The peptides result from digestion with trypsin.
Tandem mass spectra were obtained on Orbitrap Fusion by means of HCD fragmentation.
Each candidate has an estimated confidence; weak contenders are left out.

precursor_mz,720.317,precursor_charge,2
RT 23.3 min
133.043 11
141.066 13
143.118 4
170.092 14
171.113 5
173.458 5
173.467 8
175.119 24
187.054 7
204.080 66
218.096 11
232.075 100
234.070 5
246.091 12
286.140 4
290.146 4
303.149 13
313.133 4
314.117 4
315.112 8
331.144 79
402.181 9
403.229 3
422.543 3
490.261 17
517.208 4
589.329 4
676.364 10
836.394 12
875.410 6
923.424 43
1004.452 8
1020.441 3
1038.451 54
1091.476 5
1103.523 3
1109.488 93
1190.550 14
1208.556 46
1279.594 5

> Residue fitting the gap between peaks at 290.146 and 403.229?
Delta = 113.083; match: leucine or isoleucine (L/I) (residue mass 113.084).

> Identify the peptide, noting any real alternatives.
C(cam)AVADSC(cam)SVSLDR (confidence 99%)

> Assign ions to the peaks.
133.043 a(1) | 143.118 internal-AV-CO | 171.113 internal-AV | 175.119 y(1) | 204.080 a(2) | 232.075 b(2) | 286.140 internal-VAD | 290.146 y(2) | 303.149 a(3) | 313.133 b(3)-H2O | 331.144 b(3) | 402.181 b(4) | 403.229 y(3) | 490.261 y(4) | 517.208 b(5) | 589.329 y(5) | 676.364 y(6) | 836.394 y(7) | 923.424 y(8) | 1020.441 y(9)-H2O | 1038.451 y(9) | 1091.476 y(10)-H2O | 1109.488 y(10) | 1190.550 y(11)-H2O | 1208.556 y(11) | 1279.594 y(12)

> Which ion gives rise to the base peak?
It is b(2) at m/z 232.075: the first 2 residues (CA), charge 1+.

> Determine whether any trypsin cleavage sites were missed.
There are none.